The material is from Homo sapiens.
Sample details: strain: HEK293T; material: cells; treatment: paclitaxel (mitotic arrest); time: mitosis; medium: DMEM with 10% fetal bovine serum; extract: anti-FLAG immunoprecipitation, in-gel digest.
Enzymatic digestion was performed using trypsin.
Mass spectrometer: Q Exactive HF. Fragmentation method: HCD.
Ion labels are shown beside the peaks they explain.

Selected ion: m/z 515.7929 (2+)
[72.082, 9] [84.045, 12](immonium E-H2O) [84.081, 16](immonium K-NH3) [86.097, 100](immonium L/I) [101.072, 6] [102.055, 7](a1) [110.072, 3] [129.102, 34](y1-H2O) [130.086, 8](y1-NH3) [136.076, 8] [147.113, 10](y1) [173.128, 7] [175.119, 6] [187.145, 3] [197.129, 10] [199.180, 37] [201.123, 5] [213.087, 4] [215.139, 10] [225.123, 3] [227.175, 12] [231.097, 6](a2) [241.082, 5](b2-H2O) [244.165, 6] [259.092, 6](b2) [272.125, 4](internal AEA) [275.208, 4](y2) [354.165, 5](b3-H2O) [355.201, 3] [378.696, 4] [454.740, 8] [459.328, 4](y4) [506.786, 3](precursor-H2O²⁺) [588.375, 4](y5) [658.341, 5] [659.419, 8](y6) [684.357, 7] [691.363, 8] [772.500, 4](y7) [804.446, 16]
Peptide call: EELAEALKK (very strong)
Calculated mass: 1029.5706 Da
Precursor mass error: +0.6 ppm
Explained intensity: 57%
Backbone bonds with an ion: 6 of 8
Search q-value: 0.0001
Source protein: DNA replication licensing factor MCM4 (MCM4, P33991)
Location: 799-807
Precursor neutral mass: 1029.571 Da
Order not shown by the fragments: A6-L7